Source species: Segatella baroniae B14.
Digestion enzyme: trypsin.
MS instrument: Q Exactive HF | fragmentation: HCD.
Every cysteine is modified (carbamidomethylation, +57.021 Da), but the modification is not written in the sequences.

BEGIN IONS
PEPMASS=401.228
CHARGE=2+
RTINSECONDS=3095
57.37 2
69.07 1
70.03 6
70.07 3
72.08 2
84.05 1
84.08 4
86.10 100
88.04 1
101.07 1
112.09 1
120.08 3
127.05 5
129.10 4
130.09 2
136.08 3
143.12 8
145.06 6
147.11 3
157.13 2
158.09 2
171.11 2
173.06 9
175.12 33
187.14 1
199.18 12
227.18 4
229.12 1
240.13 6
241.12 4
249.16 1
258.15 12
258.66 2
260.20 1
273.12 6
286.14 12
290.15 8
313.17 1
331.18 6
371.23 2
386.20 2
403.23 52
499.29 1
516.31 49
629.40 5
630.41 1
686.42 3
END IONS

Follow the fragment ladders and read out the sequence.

The precursor is at m/z 401.228, its charge is 2+, and its neutral mass is 800.441 Da.

The y-ion series, read from the C-terminus, with a start of 19.018 (water plus a proton):
y1 175.12: +156.10 = R
y2 290.15: +115.03 = D
y3 403.23: +113.08 = L/I
y4 516.31: +113.08 = L/I
y5 629.40: +113.09 = L/I
y6 686.42: +57.02 = G
What remains between the final y ion and the whole peptide (MH+)? 115.03 = perhaps D

b ladder, read from the N-terminal end, beginning with a proton (1.007):
b2 173.06: +172.05 = a gap that fits D + G (order open)
b3 286.14: +113.08 = L/I

These steps get as far as <gap 115.03>GLLLDR, leaving the gaps open. I and L are not distinguished.

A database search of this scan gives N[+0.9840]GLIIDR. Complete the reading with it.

115.03 = N[+0.9840] (calculated 115.027)
Calculated mass 800.439 Da; observed 800.441 Da.

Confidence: near certain, 99%
Ion assignments:
| m/z | ion |
|---|---|
| 175.12 | y1 |
| 290.15 | y2 |
| 403.23 | y3 |
| 516.31 | y4 |
| 258.66 | y4²⁺ |
| 629.40 | y5 |
| 686.42 | y6 |
| 173.06 | b2 |
| 286.14 | b3 |
| 158.09 | y1-NH3 |
| 273.12 | y2-NH3 |
| 386.20 | y3-NH3 |
| 499.29 | y4-NH3 |
| 88.04 | a1 |
| 145.06 | a2 |
| 258.15 | a3 |
| 143.12 | int. GL-CO |
| 171.11 | int. GL |
| 199.18 | int. LI-CO |
| 227.18 | int. LI |
| 229.12 | int. ID |
| 86.10 | L/I immonium |
| 112.09 | R-NH3 immonium |